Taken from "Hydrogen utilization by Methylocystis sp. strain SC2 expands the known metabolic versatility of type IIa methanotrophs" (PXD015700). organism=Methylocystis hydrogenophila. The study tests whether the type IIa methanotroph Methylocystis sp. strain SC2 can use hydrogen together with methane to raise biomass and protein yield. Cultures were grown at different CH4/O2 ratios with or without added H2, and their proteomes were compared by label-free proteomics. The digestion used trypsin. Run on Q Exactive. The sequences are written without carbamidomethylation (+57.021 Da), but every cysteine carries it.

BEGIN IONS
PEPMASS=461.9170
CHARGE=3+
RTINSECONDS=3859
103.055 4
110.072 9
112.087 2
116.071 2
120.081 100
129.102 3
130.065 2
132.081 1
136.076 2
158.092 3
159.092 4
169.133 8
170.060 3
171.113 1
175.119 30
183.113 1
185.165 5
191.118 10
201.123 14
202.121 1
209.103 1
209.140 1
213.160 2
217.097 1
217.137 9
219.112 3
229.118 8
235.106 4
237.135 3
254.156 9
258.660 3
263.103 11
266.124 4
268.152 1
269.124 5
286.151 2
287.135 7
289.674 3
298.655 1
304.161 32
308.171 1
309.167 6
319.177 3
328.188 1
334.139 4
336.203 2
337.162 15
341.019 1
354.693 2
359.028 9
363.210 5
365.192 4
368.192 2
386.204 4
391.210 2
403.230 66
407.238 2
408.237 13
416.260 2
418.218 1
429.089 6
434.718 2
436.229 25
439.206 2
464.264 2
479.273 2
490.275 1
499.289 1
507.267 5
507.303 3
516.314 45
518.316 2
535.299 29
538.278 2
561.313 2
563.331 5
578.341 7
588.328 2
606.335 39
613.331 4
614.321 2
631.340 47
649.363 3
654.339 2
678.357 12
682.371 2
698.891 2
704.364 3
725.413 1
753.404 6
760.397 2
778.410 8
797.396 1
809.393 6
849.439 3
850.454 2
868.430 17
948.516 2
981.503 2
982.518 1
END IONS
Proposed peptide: AGAHVVAFDLVER
Confidence: 99%
Other candidates: none
PTMs: none
Precursor error: -1.1 ppm
Backbone bonds with an ion: 9 of 12
Peak identities: 110.07 -> Imm-H, 112.09 -> Imm-R-NH3, 120.08 -> Imm-F, 158.09 -> y1-NH3, 171.11 -> internal-VA, 175.12 -> y1, 185.17 -> internal-LV-CO, 191.12 -> internal-AF-CO, 201.12 -> internal-DL-CO, 202.12 -> y3++, 209.10 -> internal-AH, 209.14 -> internal-HV-CO, 213.16 -> internal-LV, 219.11 -> internal-AF, 229.12 -> internal-DL, 235.11 -> internal-FD-CO, 237.14 -> internal-HV, 258.66 -> y4++, 263.10 -> internal-FD, 266.12 -> internal-GAH, 268.15 -> b6++, 286.15 -> y2-H2O, 287.14 -> y2-NH3, 304.16 -> y2, 308.17 -> internal-AHV, 309.17 -> a4, 328.19 -> internal-DLV, 334.14 -> internal-AFD, 336.20 -> internal-HVV, 337.16 -> b4, 365.19 -> internal-GAHV, 386.20 -> y3-NH3, 403.23 -> y3, 407.24 -> internal-AHVV, 408.24 -> a5, 418.22 -> b5-H2O, 434.72 -> b9++, 436.23 -> b5, 499.29 -> y4-NH3, 507.30 -> a6, 516.31 -> y4, 535.30 -> b6, 578.34 -> a7, 588.33 -> b7-H2O, 606.34 -> b7, 613.33 -> y5-H2O, 631.34 -> y5, 725.41 -> a8, 753.40 -> b8, 760.40 -> y6-H2O, 778.41 -> y6, 849.44 -> y7, 868.43 -> b9, 948.52 -> y8
Looks chimeric with: IMDFGIAR [z=2] - 416.26 -> y4, 563.33 -> y5, 678.36 -> y6, 809.39 -> y7